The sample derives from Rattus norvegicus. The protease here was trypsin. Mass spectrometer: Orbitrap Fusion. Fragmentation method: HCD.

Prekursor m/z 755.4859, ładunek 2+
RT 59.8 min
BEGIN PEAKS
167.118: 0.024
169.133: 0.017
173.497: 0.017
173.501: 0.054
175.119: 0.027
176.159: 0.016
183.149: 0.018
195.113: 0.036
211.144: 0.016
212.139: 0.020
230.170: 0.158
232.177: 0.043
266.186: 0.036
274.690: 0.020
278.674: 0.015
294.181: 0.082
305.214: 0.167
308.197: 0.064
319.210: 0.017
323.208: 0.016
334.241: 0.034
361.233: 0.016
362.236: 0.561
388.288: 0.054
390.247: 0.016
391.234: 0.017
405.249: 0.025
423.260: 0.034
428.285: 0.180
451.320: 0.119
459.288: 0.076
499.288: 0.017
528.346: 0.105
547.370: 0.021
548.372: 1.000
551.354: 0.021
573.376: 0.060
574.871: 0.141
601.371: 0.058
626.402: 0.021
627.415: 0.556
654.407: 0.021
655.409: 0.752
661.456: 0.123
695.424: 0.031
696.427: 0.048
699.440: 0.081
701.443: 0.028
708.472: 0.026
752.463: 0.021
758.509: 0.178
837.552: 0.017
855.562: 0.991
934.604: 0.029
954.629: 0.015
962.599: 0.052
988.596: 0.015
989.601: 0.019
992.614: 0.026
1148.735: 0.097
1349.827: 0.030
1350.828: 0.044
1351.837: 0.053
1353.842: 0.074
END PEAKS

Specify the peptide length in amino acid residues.
Residues: 9.

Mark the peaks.
- 167.118: PP-CO internal
- 183.149: PL-CO internal
- 195.113: PP internal
- 211.144: PL internal
- 294.181: PPV internal
- 305.214: whole tag
- 308.197: PPL internal
- 334.241: a1
- 362.236: b1
- 391.234: PPVP internal
- 405.249: PPLP internal
- 428.285: y5(2+)
- 451.320: y1
- 459.288: b2
- 528.346: a3
- 548.372: y2
- 574.871: y8(2+)
- 601.371: PPVPPL internal
- 627.415: a4
- 655.409: b4
- 661.456: y3
- 752.463: b5
- 758.509: y4
- 855.562: y5
- 934.604: a7
- 954.629: y6
- 962.599: b7
- 1148.735: y8

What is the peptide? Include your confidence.
(tmtpro)-GPPVPPLPK(tmtpro)
Est. probability: 0.99
Runners-up: none found

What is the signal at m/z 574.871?
At m/z 574.871: y8(2+), corresponding to the last 8 residues (PPVPPLPK), charge 2+.

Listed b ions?
b1, b2, b4, b5 and b7.